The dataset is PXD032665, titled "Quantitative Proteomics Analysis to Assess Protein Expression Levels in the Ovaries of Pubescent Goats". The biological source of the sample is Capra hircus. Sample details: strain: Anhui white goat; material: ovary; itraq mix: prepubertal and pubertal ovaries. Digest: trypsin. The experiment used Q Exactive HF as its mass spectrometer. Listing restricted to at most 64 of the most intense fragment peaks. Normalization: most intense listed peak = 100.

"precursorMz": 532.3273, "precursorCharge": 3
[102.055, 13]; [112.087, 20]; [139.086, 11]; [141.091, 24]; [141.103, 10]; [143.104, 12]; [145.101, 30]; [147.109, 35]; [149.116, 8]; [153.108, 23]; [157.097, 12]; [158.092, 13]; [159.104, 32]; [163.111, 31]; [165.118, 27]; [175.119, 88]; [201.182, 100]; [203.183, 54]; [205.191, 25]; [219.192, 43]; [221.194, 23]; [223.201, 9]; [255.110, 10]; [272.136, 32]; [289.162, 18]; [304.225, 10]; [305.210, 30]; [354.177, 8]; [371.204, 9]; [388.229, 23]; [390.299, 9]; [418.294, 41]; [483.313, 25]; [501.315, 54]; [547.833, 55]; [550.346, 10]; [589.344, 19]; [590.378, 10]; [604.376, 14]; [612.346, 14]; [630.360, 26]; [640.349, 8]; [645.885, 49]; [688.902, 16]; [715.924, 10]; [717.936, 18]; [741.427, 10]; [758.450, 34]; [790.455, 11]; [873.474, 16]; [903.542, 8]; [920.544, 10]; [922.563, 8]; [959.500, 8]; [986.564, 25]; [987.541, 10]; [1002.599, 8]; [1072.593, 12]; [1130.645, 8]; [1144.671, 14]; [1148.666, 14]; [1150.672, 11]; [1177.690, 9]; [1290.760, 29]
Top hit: (itraq8)-IDK(itraq8)ELVNR
Match probability: 99%
Monoisotopic mass: 1593.9664 Da | Intensity explained: 37% | Bonds covered: 6 of 7 | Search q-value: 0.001
Peak assignments:
m/z 175.119: y1
m/z 547.833: b4++
m/z 501.315: y4
m/z 418.294: b1
m/z 272.136: y2-NH3
m/z 305.210: cleaved tag
m/z 630.360: y5
m/z 483.313: b3++
m/z 388.229: y3
m/z 112.087: immonium R-NH3
m/z 589.344: y7++
m/z 289.162: y2
m/z 612.346: y5-H2O
m/z 604.376: b5++
m/z 102.055: immonium E
m/z 158.092: y1-NH3
m/z 790.455: internal-DK(itraq8)EL
m/z 390.299: a1
m/z 1177.690: y7
m/z 371.204: y3-NH3